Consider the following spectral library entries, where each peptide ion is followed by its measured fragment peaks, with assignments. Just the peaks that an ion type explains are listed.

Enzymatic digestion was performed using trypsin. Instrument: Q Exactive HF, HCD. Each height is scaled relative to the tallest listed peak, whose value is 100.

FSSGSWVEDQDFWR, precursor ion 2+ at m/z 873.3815
mz[120.081]=100 imm(F)
mz[159.092]=44 imm(W)
mz[175.119]=32 y1
mz[207.113]=25 a2
mz[217.098]=18 b2-H2O
mz[235.108]=15 b2
mz[244.093]=9 DQ internal
mz[274.121]=10 SW internal
mz[304.130]=10 b3-H2O
mz[361.199]=11 y2
mz[508.268]=31 y3
mz[623.291]=10 y4
mz[734.325]=8 y5-NH3
mz[866.380]=36 y6
mz[977.409]=10 b9-H2O
mz[1094.490]=77 y8
mz[1280.569]=38 y9
mz[1367.603]=15 y10
mz[1424.629]=15 y11
mz[1511.659]=13 y12
Assignment confidence: high, 99%

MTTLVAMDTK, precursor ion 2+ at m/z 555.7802
mz[129.102]=100 y1-H2O
mz[130.086]=41 y1-NH3
mz[147.113]=67 y1
mz[205.101]=14 a2
mz[248.161]=18 y2
mz[316.133]=12 b3-H2O
mz[565.266]=20 y5
mz[664.333]=22 y6
mz[878.466]=13 y8
Assignment confidence: high, 99%

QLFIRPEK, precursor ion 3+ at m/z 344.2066
mz[120.081]=100 imm(F)
mz[129.102]=58 y1-H2O
mz[130.086]=33 y1-NH3
mz[147.113]=36 y1
mz[214.155]=4 a2
mz[224.139]=8 b2-H2O
mz[258.145]=8 y2-H2O
mz[276.155]=7 y2
mz[373.209]=6 y3
mz[417.259]=5 FIR internal
mz[529.310]=12 y4
mz[642.391]=11 y5
Assignment confidence: high, 99%

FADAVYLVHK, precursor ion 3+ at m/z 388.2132
mz[120.081]=100 imm(F)
mz[129.102]=5 y1-H2O
mz[130.086]=3 y1-NH3
mz[136.076]=29 imm(Y)
mz[143.118]=3 AV-CO internal
mz[147.113]=4 y1
mz[159.077]=3 AD-CO internal
mz[171.112]=1 AV internal
mz[187.072]=4 AD internal
mz[191.118]=5 a2
mz[219.112]=2 b2
mz[237.135]=3 VH internal
mz[258.109]=2 ADA internal
mz[266.161]=4 y2-H2O
mz[284.172]=5 y2
mz[334.139]=4 b3
mz[383.239]=2 y3
mz[405.177]=1 b4
mz[496.326]=3 y4
mz[659.388]=3 y5
Assignment confidence: high, 99%

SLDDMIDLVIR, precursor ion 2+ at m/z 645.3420
mz[173.128]=100 a2
mz[175.119]=29 y1
mz[185.164]=8 LV-CO internal
mz[201.123]=62 b2
mz[213.159]=6 LV internal
mz[219.080]=11 DM-CO internal
mz[229.117]=6 LD internal
mz[247.075]=7 DM internal
mz[288.202]=6 y2
mz[500.357]=11 y4
mz[615.386]=12 y5
mz[728.468]=11 y6
mz[859.508]=8 y7
mz[974.528]=7 y8
mz[1089.572]=23 y9
Assignment confidence: high, 99%